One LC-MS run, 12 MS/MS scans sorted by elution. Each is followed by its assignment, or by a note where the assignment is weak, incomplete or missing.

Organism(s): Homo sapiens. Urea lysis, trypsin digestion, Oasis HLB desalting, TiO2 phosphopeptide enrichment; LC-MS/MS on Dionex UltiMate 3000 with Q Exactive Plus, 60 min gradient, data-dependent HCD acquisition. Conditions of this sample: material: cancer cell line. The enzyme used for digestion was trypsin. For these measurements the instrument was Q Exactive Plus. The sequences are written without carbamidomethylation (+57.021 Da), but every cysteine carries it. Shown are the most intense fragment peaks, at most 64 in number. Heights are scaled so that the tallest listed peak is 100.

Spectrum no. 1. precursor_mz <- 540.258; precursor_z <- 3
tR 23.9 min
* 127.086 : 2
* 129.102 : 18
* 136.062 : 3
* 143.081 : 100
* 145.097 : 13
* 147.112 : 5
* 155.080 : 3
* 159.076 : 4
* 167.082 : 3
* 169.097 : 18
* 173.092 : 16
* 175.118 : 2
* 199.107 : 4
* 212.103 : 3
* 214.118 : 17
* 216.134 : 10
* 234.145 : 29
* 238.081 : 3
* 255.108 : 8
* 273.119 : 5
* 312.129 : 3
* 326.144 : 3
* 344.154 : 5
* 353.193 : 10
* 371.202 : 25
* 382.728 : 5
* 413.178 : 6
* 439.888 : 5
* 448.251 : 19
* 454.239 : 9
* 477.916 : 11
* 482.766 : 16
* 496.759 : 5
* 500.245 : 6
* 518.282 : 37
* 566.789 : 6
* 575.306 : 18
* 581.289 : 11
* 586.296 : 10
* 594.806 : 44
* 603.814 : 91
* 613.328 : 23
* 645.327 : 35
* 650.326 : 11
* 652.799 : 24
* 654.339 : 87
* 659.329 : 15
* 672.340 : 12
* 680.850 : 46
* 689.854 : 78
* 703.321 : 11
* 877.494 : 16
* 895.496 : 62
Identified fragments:
* 147.112 = y1
* 234.145 = y2
* 371.202 = y3
* 500.245 = y4
* 613.328 = y5
* 895.496 = y8
* 448.251 = y8^2+
* 652.799 = y12^2+
* 703.321 = y13^2+
* 143.081 = b2
* 214.118 = b3
* 129.102 = y1-H2O
* 216.134 = y2-H2O
* 353.193 = y3-H2O
* 877.494 = y8-H2O
* 482.766 = y9-H3PO4^2+
* 518.282 = y10-H3PO4^2+
* 575.306 = y11-H3PO4^2+
* 603.814 = y12-H3PO4^2+
* 654.339 = y13-H3PO4^2+
* 689.854 = y14-H3PO4^2+
* 127.086 = internal PG-CO
* 145.097 = internal AT-CO
* 155.080 = internal PG
* 159.076 = internal TG
* 173.092 = internal AT
* 255.108 = internal TGN-H2O
* 273.119 = internal TGN
* 344.154 = internal ATGN
Putative peptide: AAATGNAS(ph)PGKLEHSK (99%)
Cleavages seen: 9 of 15
Taxon: Homo sapiens

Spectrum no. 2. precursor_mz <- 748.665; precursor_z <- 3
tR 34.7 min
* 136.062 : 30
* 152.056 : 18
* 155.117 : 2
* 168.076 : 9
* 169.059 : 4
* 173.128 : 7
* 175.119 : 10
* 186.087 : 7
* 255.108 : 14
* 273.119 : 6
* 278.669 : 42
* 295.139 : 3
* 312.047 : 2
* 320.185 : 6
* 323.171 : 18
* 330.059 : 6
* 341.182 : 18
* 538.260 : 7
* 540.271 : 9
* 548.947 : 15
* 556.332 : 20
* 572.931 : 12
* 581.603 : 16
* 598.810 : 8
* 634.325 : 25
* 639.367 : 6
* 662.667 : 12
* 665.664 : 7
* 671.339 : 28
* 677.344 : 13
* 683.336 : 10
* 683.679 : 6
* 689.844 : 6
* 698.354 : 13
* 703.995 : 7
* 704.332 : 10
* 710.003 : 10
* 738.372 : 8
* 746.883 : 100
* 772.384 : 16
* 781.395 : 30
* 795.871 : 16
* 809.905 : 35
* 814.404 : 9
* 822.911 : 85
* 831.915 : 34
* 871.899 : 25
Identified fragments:
* 175.119 = y1
* 556.332 = y4
* 278.669 = y4^2+
* 795.871 = y13^2+
* 186.087 = b2
* 273.119 = b3
* 639.367 = y5-H3PO4
* 320.185 = y5-H3PO4^2+
* 598.810 = y10-H3PO4^2+
* 634.325 = y11-H3PO4^2+
* 698.354 = y12-H3PO4^2+
* 746.883 = y13-H3PO4^2+
* 168.076 = b2-H2O
* 169.059 = b2-NH3
* 255.108 = b3-H2O
Putative peptide: QGSITS(ph)PQANEQSVT(ph)PQRR (80%); QGSIT(ph)SPQANEQSVT(ph)PQRR (10%); QGS(ph)ITSPQANEQSVT(ph)PQRR (5%)
Positional isomers that this scan does not fully resolve.
Taxon: Homo sapiens

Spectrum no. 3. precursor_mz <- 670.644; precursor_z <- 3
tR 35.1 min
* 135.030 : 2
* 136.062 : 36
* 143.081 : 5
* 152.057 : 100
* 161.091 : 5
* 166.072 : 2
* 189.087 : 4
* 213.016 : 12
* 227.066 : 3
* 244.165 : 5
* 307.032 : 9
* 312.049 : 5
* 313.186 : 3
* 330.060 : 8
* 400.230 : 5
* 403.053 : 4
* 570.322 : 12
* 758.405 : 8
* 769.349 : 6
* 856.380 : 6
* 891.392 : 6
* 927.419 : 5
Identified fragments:
* 244.165 = y2
* 769.349 = y7
* 856.380 = y8
* 189.087 = b2
* 927.419 = b10
* 313.186 = y3-H3PO4
* 570.322 = y6-H3PO4
* 758.405 = y8-H3PO4
* 161.091 = a2
Putative peptide: STPSHGSVSSLNSTGSLS(ph)PK (75%); STPSHGSVSSLNSTGS(ph)LSPK (10%)
Positional isomers that this scan does not fully resolve.
Taxon: Homo sapiens

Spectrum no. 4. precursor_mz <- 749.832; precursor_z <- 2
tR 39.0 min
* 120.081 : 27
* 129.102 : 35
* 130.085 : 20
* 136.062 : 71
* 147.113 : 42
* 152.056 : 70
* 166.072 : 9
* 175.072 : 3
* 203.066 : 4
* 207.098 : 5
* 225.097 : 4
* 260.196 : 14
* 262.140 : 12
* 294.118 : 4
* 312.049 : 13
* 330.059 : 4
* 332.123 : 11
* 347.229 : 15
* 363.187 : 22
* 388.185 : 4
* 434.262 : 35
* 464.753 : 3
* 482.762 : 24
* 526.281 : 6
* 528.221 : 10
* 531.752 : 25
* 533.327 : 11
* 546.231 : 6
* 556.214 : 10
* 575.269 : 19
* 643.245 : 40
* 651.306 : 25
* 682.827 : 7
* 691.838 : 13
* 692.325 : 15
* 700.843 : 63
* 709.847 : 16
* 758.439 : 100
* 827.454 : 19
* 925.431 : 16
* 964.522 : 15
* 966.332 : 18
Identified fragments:
* 147.113 = y1
* 260.196 = y2
* 347.229 = y3
* 434.262 = y4
* 533.327 = y5
* 758.439 = y8
* 925.431 = y9
* 531.752 = y10^2+
* 575.269 = y11^2+
* 692.325 = y13^2+
* 203.066 = b2
* 966.332 = b9
* 129.102 = y1-H2O
* 130.085 = y1-NH3
* 827.454 = y9-H3PO4
* 964.522 = y10-H3PO4
* 482.762 = y10-H3PO4^2+
* 526.281 = y11-H3PO4^2+
* 332.123 = b3-H2O
* 556.214 = b5-H2O
* 643.245 = b6-H3PO4
* 175.072 = a2
* 700.843 = prec-H3PO4^2+
* 225.097 = internal SH
* 120.081 = imm. F
Putative peptide: DSFSHS(ph)PGAVSSLK (99%)
Cleavages seen: 11 of 13
Taxon: Homo sapiens

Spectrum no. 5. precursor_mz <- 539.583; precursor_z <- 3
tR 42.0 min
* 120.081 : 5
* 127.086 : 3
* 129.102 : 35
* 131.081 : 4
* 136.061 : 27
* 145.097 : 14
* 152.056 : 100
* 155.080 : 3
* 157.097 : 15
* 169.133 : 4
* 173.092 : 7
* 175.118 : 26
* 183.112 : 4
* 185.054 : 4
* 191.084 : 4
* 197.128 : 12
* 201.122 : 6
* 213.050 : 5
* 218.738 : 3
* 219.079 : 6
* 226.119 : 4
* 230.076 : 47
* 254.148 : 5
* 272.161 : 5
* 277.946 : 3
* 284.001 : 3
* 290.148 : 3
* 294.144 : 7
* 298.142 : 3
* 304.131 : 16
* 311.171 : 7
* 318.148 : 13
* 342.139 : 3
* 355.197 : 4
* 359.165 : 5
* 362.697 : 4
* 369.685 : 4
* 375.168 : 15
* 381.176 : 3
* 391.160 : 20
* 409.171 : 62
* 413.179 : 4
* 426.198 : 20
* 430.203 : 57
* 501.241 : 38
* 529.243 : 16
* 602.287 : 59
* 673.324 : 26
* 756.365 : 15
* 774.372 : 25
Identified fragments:
* 175.118 = y1
* 290.148 = y2
* 157.097 = b2
* 304.131 = b3
* 375.168 = b4
* 359.165 = y3-H3PO4
* 430.203 = y4-H3PO4
* 501.241 = y5-H3PO4
* 602.287 = y6-H3PO4
* 673.324 = y7-H3PO4
* 774.372 = y8-H3PO4
* 311.171 = b4-CH4SO
* 129.102 = a2
* 145.097 = internal TA-CO
* 155.080 = internal TA-H2O
* 173.092 = internal TA
* 183.112 = internal VT-H2O
* 191.084 = internal M(ox)A-CO
* 201.122 = internal VT
* 219.079 = internal M(ox)A
* 254.148 = internal AVT-H2O
* 272.161 = internal AVT
* 318.148 = internal VM(ox)A
Putative peptide: GVM(ox)AVTAVTATAAS(ph)DR (95%)
Cleavages seen: 5 of 15
Taxon: Homo sapiens

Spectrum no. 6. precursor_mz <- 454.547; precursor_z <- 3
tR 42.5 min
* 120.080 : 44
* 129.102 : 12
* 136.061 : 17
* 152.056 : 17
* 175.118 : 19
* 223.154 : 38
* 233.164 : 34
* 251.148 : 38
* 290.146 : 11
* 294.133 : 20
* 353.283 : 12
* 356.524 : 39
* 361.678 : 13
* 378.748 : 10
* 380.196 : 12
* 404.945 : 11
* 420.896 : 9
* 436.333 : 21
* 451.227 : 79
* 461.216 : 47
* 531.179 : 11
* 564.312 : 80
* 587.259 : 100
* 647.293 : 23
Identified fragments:
* 461.216 = y4
* 251.148 = b2
* 380.196 = b3
* 451.227 = b4
* 564.312 = b5
* 129.102 = y1-H2O
* 587.259 = y6-H3PO4
* 294.133 = y6-H3PO4^2+
* 223.154 = a2
Putative peptide: HIEALLGS(ph)PCGK (99%)
Cleavages seen: 5 of 11
Taxon: Homo sapiens

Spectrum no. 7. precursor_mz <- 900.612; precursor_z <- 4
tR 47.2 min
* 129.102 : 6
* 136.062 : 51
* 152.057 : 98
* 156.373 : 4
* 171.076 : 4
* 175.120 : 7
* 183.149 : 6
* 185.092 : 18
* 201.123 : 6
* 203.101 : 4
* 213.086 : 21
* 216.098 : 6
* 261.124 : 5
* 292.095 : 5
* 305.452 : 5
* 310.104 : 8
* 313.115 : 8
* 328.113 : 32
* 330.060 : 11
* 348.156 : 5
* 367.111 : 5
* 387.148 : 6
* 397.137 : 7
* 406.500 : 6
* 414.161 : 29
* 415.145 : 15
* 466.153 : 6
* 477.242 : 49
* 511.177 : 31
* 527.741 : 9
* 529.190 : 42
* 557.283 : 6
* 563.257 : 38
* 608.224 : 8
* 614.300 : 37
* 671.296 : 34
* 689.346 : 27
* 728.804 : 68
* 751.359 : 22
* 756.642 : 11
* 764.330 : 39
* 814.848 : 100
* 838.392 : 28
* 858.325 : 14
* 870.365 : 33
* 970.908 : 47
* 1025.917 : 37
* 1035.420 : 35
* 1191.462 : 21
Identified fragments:
* 175.120 = y1
* 477.242 = y4
* 614.300 = y5
* 751.359 = y6
* 838.392 = y7
* 527.741 = y9^2+
* 563.257 = y10^2+
* 671.296 = y12^2+
* 728.804 = y13^2+
* 764.330 = y14^2+
* 814.848 = y15^2+
* 213.086 = b2
* 328.113 = b3
* 415.145 = b4
* 529.190 = b5
* 870.365 = y16-NH3^2+
* 970.908 = y18-H3PO4^2+
* 1035.420 = y19-H3PO4^2+
* 310.104 = b3-H2O
* 397.137 = b4-H2O
* 511.177 = b5-H2O
* 608.224 = b6-H2O
* 858.325 = b8-H2O
* 185.092 = a2
* 201.123 = internal SL
* 216.098 = internal NT
* 261.124 = internal PY
* 348.156 = internal PYS
* 414.161 = internal PDSN
Putative peptide: DPDSNPYSLLDNTES(ph)DQTADTDASESHHSTNR (95%)
Cleavages seen: 15 of 31
Taxon: Homo sapiens

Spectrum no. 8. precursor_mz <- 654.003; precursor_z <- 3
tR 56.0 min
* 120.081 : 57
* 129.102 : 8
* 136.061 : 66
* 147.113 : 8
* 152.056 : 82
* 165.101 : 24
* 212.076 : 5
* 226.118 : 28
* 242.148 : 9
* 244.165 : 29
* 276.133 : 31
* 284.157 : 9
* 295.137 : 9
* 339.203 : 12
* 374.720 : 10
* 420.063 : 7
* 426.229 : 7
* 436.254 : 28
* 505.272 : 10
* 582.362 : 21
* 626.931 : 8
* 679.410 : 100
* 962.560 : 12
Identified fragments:
* 147.113 = y1
* 244.165 = y2
* 582.362 = y5
* 679.410 = y6
* 276.133 = b2
* 129.102 = y1-H2O
* 374.720 = y7-H3PO4^2+
* 962.560 = y9-H3PO4
* 226.118 = internal PQ
* 242.148 = internal QI
* 339.203 = internal PQI
* 436.254 = internal PPLQ
* 120.081 = imm. F
Putative peptide: FQSPQIQATIS(ph)PPLQPK (85%)
Cleavages seen: 5 of 16
Taxon: Homo sapiens

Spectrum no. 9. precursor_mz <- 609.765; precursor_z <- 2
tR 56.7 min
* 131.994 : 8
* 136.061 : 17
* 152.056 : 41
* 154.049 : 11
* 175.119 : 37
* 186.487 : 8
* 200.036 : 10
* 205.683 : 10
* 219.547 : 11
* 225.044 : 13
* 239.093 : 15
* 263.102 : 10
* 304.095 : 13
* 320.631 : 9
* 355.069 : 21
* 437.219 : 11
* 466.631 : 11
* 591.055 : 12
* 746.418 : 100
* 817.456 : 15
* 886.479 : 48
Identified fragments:
* 175.119 = y1
* 437.219 = y3
* 746.418 = y6
* 817.456 = y7
* 886.479 = y8-H3PO4
* 304.095 = b3-H3PO4
* 263.102 = internal FD
Putative peptide: SM(ox)S(ph)APVIFDR (85%); S(ph)M(ox)SAPVIFDR (10%)
Positional isomers that this scan does not fully resolve.
Cleavages seen: 4 of 9
Taxon: Homo sapiens

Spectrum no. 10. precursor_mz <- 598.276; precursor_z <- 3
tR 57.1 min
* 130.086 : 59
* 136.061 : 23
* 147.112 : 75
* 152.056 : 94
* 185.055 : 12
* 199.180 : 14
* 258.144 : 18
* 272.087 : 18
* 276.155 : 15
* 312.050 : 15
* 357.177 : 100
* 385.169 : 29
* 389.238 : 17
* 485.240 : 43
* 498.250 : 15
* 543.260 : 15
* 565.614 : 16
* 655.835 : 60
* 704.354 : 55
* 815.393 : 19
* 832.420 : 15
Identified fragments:
* 147.112 = y1
* 276.155 = y2
* 389.238 = y3
* 704.354 = y5
* 832.420 = y6
* 485.240 = y7^2+
* 655.835 = y10^2+
* 130.086 = y1-NH3
* 258.144 = y2-H2O
* 815.393 = y6-NH3
* 185.055 = b2-H3PO4
* 272.087 = b3-H3PO4
* 385.169 = b4-H3PO4
* 498.250 = b5-H3PO4
* 565.614 = prec-H3PO4^3+
Putative peptide: S(ph)DSLILDHQWELEK (90%); SDS(ph)LILDHQWELEK (10%)
Positional isomers that this scan does not fully resolve.
Cleavages seen: 7 of 13
Taxon: Homo sapiens

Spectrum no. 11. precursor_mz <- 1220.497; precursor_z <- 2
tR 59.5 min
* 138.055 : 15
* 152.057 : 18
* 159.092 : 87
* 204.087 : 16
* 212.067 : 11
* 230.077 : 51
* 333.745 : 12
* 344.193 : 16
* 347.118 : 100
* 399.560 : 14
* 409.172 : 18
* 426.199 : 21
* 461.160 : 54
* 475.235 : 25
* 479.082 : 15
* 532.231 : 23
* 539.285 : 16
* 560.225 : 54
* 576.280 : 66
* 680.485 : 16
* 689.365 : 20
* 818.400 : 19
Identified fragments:
* 347.118 = b2
* 461.160 = b3
* 560.225 = b4
* 344.193 = y3-H3PO4
* 475.235 = y4-H3PO4
* 576.280 = y5-H3PO4
* 689.365 = y6-H3PO4
* 818.400 = y7-H3PO4
* 532.231 = a4
* 159.092 = imm. W
Putative peptide: WCNVQSTQDEFEELTMS(ph)QK (90%)
Cleavages seen: 3 of 18
Taxon: Homo sapiens

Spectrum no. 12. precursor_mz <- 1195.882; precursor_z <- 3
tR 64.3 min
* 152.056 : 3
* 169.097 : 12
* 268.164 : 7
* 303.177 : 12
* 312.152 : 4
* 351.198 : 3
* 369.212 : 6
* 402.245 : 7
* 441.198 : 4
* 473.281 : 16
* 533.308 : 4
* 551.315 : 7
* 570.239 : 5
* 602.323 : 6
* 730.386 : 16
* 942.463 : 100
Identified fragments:
* 303.177 = y2
* 402.245 = y3
* 473.281 = y4
* 602.323 = y5
* 730.386 = y6
* 942.463 = y8
* 551.315 = b6
* 533.308 = b6-H2O
* 169.097 = internal PA
* 268.164 = internal PAV
* 312.152 = internal PVD
* 369.212 = internal PAVT
* 441.198 = internal PVDE
* 570.239 = internal PVDEE
Putative peptide: GPSPLVTMT(ph)PAVPAVTPVDEESSDGEPDQEAVQR (15%); GPSPLVTMTPAVPAVT(ph)PVDEESSDGEPDQEAVQR (15%); GPSPLVTMTPAVPAVTPVDEESS(ph)DGEPDQEAVQR (10%); GPSPLVTMTPAVPAVTPVDEES(ph)SDGEPDQEAVQR (10%)
Positional isomers that this scan does not fully resolve.